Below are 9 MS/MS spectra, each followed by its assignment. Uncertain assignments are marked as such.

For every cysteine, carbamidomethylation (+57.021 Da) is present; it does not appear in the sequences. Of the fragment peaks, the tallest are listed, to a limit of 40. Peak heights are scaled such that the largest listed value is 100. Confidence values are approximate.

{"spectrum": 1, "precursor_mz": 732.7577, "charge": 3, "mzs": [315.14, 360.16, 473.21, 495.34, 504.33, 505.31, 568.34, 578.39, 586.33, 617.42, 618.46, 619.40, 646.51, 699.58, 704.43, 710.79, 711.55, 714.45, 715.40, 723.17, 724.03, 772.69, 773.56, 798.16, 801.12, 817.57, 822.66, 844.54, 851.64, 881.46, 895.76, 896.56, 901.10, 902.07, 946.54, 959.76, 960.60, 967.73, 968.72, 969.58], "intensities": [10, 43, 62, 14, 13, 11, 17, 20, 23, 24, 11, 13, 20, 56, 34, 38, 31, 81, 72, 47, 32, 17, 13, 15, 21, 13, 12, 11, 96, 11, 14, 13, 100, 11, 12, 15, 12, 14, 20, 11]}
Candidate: SATK(+8)VTADVINAAEK(+8)LQVVGR(+10)
Estimated probability: 0.90
Elemental formula: C75[13C]18H164N20[15N]8O31; Calculated mass: 2195.2484 Da; Precursor mass error: +1.3 ppm; Bonds covered: 7 of 20; Source protein: D-3-phosphoglycerate dehydrogenase (PHGDH, O43175); Residues: 55-75; Residues whose order the peaks leave open: S1-K4, A7-V9, I10-A13, K15-L16, Q17-R21
Ions assigned: y(17)++ (901.10); y(16)++ (851.64); y(15)++ (801.12); b(6)-H2O (578.39); y(18)+++ or b(19)-H2O+++ (646.51); y(5) (568.34); b(5) (495.34); y(7) (817.57); y(8) (946.54); b(9) (881.46)

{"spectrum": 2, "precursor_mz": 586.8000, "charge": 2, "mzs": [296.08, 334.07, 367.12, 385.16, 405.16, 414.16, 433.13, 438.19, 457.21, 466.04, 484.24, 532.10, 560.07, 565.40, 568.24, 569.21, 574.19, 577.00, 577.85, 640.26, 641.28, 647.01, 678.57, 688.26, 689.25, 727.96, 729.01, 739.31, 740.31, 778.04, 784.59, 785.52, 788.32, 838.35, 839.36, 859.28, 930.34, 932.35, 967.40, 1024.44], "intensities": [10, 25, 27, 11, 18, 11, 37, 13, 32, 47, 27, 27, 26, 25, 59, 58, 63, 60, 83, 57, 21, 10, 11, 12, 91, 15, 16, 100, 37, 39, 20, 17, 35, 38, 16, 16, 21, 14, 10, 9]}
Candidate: EIAAVFQDNR(+10)
Estimated probability: 0.99
Elemental formula: C44[13C]6H79N11[15N]4O17; Calculated mass: 1171.5861 Da; Precursor mass error: -0.6 ppm; Bonds covered: 5 of 9; Source protein: Large ribosomal subunit protein uL10m (MRPL10, Q7Z7H8); Residues: 85-94; Residues whose order the peaks leave open: E1-I2, F6-Q7, D8-R10
Ions assigned: y(5) (689.25); prec-H2O++ (577.85); y(6) (788.32); b(5) (484.24); b(4)-H2O (367.12); y(8) (930.34); y(7) (859.28); y(3) (414.16); b(4) (385.16); b(3)-H2O (296.08)

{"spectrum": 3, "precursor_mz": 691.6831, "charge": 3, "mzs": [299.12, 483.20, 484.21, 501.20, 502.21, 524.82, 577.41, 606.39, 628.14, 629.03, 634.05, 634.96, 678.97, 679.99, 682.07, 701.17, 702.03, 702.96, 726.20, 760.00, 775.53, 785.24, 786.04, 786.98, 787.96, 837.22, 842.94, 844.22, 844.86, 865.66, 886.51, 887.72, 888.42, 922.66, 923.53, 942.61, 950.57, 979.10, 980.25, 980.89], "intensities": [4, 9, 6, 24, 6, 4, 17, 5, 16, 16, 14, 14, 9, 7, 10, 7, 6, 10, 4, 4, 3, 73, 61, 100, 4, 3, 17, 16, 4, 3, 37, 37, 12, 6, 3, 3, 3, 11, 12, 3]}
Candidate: LGQSDPAPLQHQMDIYQK(+4)
Estimated probability: 0.90
Elemental formula: C90H137[2H]4N25O29S; Calculated mass: 2072.0299 Da; Precursor mass error: -1.2 ppm; Bonds covered: 5 of 17; Source protein: Transketolase (TKT, P29401); Residues: 187-204; Residues whose order the peaks leave open: G2-Q3, P6-D14, I15-K18
Ions assigned: y(13)++ (786.98); y(15)++ (887.72); b(5) (501.20); y(14)++ (844.22); y(17)++ (980.25); b(5)-H2O (483.20); b(5) isotope (502.21); b(3) (299.12); b(14)++ (760.00)

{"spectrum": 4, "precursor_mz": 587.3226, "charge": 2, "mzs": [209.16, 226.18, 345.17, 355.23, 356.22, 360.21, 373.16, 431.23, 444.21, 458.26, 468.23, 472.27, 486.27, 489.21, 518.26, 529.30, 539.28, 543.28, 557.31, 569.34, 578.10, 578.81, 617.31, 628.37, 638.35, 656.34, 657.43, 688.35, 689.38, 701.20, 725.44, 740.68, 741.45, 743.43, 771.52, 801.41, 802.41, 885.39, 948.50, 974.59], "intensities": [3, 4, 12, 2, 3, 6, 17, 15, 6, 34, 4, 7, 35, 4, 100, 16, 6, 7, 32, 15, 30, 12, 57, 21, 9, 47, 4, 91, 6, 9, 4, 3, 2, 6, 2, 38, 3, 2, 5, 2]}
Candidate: KN(-nh3)FIAVSAANR
Estimated probability: 0.55
Ions assigned: y(5) (518.26); y(7) (688.35); y(6) (617.31); b(6) (656.34); y(8) (801.41); b(4) (486.27); a(4) (458.26); b(5) (557.31); prec-H2O++ (578.10); a(6) (628.37); b(3) (373.16); a(5) (529.30); y(4) (431.23); a(3) (345.17); b(6)-H2O (638.35); y(3) (360.21); b(5)-H2O (539.28); b(7) (743.43); y(7) isotope (689.38); y(9) (948.50); b(2) (226.18); b(7)-H2O (725.44); b(4)-H2O (468.23); b(6) isotope (657.43); b(3)-NH3 (356.22); y(8) isotope (802.41); b(2)-NH3 (209.16); b(9) (885.39); b(3)-H2O (355.23)

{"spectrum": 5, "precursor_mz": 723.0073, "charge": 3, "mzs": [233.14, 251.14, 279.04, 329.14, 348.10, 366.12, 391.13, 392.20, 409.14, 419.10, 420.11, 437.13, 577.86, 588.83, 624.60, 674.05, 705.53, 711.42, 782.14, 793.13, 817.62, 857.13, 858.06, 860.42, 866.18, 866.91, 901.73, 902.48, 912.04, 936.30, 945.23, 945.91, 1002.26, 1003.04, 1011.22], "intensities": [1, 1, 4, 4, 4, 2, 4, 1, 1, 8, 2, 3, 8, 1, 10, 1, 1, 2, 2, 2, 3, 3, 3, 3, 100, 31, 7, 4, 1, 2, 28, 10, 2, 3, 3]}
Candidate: no reliable match

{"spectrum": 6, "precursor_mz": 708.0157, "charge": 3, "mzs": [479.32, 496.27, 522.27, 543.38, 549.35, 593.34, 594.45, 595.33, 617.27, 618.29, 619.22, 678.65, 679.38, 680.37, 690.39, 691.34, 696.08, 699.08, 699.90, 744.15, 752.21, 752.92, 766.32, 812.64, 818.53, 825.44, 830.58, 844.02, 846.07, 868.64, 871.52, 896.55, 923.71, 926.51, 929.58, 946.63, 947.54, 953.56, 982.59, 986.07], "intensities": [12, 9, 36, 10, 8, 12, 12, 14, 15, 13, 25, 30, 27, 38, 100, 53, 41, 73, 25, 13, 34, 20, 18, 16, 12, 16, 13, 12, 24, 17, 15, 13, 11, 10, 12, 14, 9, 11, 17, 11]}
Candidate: MEQMVFCQDQIYSVVLK(+4)
Estimated probability: 0.80
Ions assigned: y(12)++ (752.21); y(11)++ (678.65); b(5) (619.22); b(6) (766.32); y(7) (825.44); b(14)-H2O++ (871.52); y(8) (953.56); b(7) (926.51); y(5) (549.35)

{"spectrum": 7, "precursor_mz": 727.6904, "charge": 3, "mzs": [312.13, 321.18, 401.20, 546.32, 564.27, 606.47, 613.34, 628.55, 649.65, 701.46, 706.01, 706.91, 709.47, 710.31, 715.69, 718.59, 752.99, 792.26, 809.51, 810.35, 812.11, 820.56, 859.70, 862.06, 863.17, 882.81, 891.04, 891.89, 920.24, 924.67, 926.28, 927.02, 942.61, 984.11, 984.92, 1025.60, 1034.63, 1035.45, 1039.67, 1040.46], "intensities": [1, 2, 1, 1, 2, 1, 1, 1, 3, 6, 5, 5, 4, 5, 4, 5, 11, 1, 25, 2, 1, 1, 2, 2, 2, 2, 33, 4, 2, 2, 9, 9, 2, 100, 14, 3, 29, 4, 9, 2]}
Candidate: ITDAYLDQYLWYEADK(+8)R(+10)
Estimated probability: 0.99
Elemental formula: C88[13C]12H143N17[15N]6O31; Calculated mass: 2180.0545 Da; Precursor mass error: -2.4 ppm; Bonds covered: 7 of 16; Source protein: Pre-mRNA-processing-splicing factor 8 (PRPF8, Q6P2Q9); Residues: 917-933; Residues whose order the peaks leave open: D7-D15, K16-R17
Ions assigned: y(15)++ (984.11); y(13)++ (891.04); y(16)++ (1034.63); y(12)++ (809.51); y(11)++ (752.99); y(14)++ (926.28); y(16)-H2O++ (1025.60); b(5) (564.27); y(2) (321.18)

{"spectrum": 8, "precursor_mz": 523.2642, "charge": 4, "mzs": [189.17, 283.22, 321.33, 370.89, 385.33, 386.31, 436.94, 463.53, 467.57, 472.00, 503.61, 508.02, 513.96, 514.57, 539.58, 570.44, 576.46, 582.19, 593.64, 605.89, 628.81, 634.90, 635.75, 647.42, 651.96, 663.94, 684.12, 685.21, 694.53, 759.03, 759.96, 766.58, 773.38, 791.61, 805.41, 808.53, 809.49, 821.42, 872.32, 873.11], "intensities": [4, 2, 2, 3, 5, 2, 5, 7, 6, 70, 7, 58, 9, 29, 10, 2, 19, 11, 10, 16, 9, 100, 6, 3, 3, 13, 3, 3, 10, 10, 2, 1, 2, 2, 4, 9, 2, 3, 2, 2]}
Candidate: TSSAQVEGGVHSLHSYEK(+8)R(+10)
Estimated probability: 0.99
Elemental formula: C75[13C]12H138N22[15N]6O31; Calculated mass: 2089.0307 Da; Precursor mass error: -1.5 ppm; Bonds covered: 7 of 18; Source protein: Inosine-5'-monophosphate dehydrogenase 2 (IMPDH2, P12268); Residues: 494-512; Residues whose order the peaks leave open: G8-R19
Ions assigned: y(17)+++ (634.90); y(16)+++ (605.89); y(18)+++ (663.94); y(15)+++ (582.19); y(14)+++ (539.58); y(13)++ (759.03); y(12)++ (694.53); y(14)++ (808.53); y(12)+++ (463.53); b(2) (189.17)

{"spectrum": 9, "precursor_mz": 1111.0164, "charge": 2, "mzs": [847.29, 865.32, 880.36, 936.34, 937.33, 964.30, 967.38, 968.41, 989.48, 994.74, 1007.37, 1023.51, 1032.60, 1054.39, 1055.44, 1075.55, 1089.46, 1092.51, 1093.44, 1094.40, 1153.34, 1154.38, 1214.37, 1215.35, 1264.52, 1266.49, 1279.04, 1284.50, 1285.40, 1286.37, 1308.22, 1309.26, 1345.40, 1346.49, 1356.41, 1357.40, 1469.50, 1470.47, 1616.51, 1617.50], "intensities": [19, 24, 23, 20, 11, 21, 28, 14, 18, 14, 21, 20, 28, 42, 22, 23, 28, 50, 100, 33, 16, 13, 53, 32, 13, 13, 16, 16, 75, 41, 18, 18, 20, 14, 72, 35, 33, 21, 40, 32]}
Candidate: FDDGAVFLAACSSGDTDEVLK(+4)
Estimated probability: 0.90
Elemental formula: C95H141[2H]4N23O36S; Calculated mass: 2220.0194 Da; Precursor mass error: -0.5 ppm; Bonds covered: 8 of 20; Source protein: Protein phosphatase 1 regulatory subunit 12A (PPP1R12A, O14974); Residues: 38-58; Residues whose order the peaks leave open: F1-V6, G14-K21
Ions assigned: y(12) (1285.40); y(13) (1356.41); y(11) (1214.37); y(10) (1054.39); y(12) isotope (1286.37); y(15) (1616.51); y(13) isotope (1357.40); y(14) (1469.50); y(11) isotope (1215.35); y(15) isotope (1617.50); y(9) (967.38); b(8) (865.32); y(8) (880.36); y(10) isotope (1055.44); y(14) isotope (1470.47); b(10) (1007.37); b(9) (936.34); b(8)-H2O (847.29); y(9) isotope (968.41); b(9) isotope (937.33)

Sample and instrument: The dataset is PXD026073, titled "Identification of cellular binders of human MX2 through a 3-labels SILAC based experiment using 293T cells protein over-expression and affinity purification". Biological source: Homo sapiens. SILAC-labelled 293T cells transfected with tagged constructs; streptavidin affinity purification; pooled samples on SDS-PAGE, in-gel trypsin digestion; nanoLC C18 reversed phase, Orbitrap Velos Pro, data-dependent Top20 CID. Proteins were digested with trypsin. Analysis was carried out on LTQ Orbitrap Velos. The fragment scans are low resolution (about ±0.5 m/z).